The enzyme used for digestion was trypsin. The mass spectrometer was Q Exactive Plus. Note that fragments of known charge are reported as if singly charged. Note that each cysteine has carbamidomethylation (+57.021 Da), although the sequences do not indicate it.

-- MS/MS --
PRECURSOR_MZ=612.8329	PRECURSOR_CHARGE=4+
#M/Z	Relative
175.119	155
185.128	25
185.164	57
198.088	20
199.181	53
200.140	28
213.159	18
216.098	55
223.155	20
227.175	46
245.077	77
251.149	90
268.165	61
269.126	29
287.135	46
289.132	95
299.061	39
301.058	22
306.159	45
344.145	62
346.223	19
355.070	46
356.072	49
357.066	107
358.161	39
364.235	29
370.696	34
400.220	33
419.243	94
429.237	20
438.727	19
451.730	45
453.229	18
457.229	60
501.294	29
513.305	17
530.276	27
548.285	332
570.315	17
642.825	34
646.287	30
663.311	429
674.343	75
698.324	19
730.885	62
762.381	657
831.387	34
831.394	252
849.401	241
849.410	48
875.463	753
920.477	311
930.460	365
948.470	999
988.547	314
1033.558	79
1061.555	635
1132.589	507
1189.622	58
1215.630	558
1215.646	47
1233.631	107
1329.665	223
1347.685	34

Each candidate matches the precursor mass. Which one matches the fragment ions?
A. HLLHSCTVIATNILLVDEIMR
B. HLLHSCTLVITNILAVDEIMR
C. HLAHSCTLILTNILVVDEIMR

A - HLLHSCTVIATNILLVDEIMR. Totals of matched b and y ions: 19 for A, 11 for B and 7 for C.

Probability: 99%
What each peak is: y_1 +R at 175.12, y_2 +M at 306.16, y_3 +I at 419.24, y_4 +E at 548.29, y_5 +D at 663.31, y_6 +V at 762.38, y_7 +L at 875.46, y_8 +L at 988.55, b_2 +HL at 251.15, b_3 +L at 364.24, b_4 +H at 501.29, b_7 +SCT at 849.40, b_8 +V at 948.47, b_9 +I at 1061.56, b_10 +A at 1132.59, b_11 +T at 1233.63, b_12 +N at 1347.69, b_12++ at 674.34, b_13++ +I at 730.89, y_2-NH3 at 289.13, y_4-H2O at 530.28, y_5-NH3 at 646.29, b_3-H2O at 346.22, b_5-H2O at 570.32, b_7-H2O at 831.39, b_8-H2O at 930.46, b_11-H2O at 1215.63, b_12-H2O at 1329.67, a_2 at 223.16, a_8 at 920.48, a_9 at 1033.56, IA internal at 185.13, VI-CO internal at 185.16, TN-H2O internal at 198.09, LL-CO internal at 199.18, VI internal at 213.16, TN internal at 216.10, LL internal at 227.18, DE internal at 245.08, ATN-H2O internal at 269.13, ATN internal at 287.14, VDE internal at 344.15, DEI internal at 358.16, IATN internal at 400.22, LVDE internal at 457.23